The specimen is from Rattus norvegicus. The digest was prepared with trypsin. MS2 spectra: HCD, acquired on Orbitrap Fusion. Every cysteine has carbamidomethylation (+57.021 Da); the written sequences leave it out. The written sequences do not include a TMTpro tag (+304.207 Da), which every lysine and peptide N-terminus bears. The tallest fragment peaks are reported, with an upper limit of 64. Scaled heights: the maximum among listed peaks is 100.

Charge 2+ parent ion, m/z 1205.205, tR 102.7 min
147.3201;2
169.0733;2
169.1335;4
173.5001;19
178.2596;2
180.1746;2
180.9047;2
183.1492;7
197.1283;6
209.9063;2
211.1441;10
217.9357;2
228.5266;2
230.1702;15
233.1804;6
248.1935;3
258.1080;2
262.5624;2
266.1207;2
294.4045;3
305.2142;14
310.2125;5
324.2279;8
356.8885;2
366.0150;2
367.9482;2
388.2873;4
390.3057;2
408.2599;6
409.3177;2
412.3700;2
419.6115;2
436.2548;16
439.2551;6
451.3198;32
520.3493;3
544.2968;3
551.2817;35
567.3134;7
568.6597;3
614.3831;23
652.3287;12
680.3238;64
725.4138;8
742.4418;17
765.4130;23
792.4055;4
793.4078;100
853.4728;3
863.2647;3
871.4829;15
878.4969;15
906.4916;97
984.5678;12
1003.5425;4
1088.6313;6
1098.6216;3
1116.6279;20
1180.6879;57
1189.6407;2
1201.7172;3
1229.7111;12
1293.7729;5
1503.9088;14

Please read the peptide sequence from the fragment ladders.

The neutral mass calculated from the precursor m/z 1205.205 and charge 2+ is 2408.395 Da.

Reading the y ions from the C-terminus, with water plus a proton (19.018) as the start:
y1 451.3198: +432.3020 = K(+304.21)
y2 614.3831: +163.0633 = Y
y3 742.4418: +128.0587 = Q
y4 871.4829: +129.0411 = E
y5 984.5678: +113.0849 = L/I
y7 1180.6879: +196.1201 = a gap, perhaps P + V
y8 1293.7729: +113.0850 = L/I
y10 1503.9088: +210.1359 = a gap, perhaps L/I + P
MH+ exceeds the last y ion by 905.49, corresponding to a stretch that the mass alone does not identify

b series, reading in from the N-terminus, initial value a proton (1.007):
b1 436.2548: +435.2475 = M with the terminal +304.21
b2 551.2817: +115.0269 = D
b3 680.3238: +129.0421 = E
b4 793.4078: +113.0840 = L/I
b5 906.4916: +113.0838 = L/I
b6 1003.5425: +97.0509 = P
b7 1116.6279: +113.0854 = L/I
b8 1229.7111: +113.0832 = L/I

Combined: MDELLPLL<gap 196.1201>LEQYK. These steps give only the mass of each gap. Each L may be isoleucine.

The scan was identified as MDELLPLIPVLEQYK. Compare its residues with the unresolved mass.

196.1201: PV, 196.121 by calculation
Total: 2408.389 Da calculated, 2408.395 Da from the precursor.

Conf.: confident, 99%
Peak identities:
PV-CO internal: 169.1335
LP-CO internal: 183.1492
PV internal: 197.1283
LP internal: 211.1441
EQ internal: 258.1080
intact tag: 305.2142
IPV internal: 310.2125
LLP internal: 324.2279
a1: 408.2599
b1: 436.2548
PVLE internal: 439.2551
y1: 451.3198
PLIPV internal: 520.3493
b2: 551.2817
PVLEQ internal: 567.3134
y2: 614.3831
a3: 652.3287
b3: 680.3238
y3-NH3: 725.4138
y3: 742.4418
a4: 765.4130
b4: 793.4078
y4-H2O: 853.4728
y4: 871.4829
a5: 878.4969
b5: 906.4916
y5: 984.5678
b6: 1003.5425
a7: 1088.6313
b7-H2O: 1098.6216
b7: 1116.6279
y7: 1180.6879
a8: 1201.7172
b8: 1229.7111
y8: 1293.7729
y10: 1503.9088